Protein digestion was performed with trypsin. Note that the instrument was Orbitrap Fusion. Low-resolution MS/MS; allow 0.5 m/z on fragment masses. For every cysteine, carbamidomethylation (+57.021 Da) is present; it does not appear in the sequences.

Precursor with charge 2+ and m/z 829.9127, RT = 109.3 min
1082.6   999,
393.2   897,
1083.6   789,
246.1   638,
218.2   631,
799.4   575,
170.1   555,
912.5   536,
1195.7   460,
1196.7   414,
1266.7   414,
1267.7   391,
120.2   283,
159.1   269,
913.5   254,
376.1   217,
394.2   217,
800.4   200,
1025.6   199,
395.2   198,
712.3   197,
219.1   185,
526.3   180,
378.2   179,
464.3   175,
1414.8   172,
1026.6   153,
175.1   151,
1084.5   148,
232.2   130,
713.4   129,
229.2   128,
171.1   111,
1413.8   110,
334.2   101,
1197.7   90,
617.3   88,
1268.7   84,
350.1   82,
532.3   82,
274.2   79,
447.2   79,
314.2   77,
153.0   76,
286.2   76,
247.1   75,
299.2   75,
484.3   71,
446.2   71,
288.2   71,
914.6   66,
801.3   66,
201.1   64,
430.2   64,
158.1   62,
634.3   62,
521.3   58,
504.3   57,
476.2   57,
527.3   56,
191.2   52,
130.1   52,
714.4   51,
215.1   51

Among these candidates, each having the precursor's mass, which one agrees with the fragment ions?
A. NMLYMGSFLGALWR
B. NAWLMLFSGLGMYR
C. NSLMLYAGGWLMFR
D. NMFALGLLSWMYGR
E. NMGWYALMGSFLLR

Select D (NMFALGLLSWMYGR). Matching b and y ions: 4 for A, 2 for B, 2 for C, 16 for D and 5 for E.

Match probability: 0.99
Explained peaks:
  175.1 y1+
  232.2 y2+
  395.2 y3+
  526.3 y4+
  712.3 y5+
  799.4 y6+
  912.5 y7+
  1025.6 y8+
  1082.6 y9+
  1195.7 y10+
  1266.7 y11+
  1413.8 y12+
  246.1 b2+
  393.2 b3+
  464.3 b4+
  634.3 b6+
  158.1 y1-NH3+
  215.1 y2-NH3+
  378.2 y3-NH3+
  504.3 y8-H2O++
  229.2 b2-NH3+
  376.1 b3-NH3+
  446.2 b4-H2O+
  447.2 b4-NH3+
  617.3 b6-NH3+
  218.2 a2+
  120.2 imm(F)
  159.1 imm(W)
  394.2 b3+ isotope
  527.3 y4+ isotope
  800.4 y6+ isotope
  913.5 y7+ isotope
  1026.6 y8+ isotope
  1083.6 y9+ isotope
  1196.7 y10+ isotope
  1267.7 y11+ isotope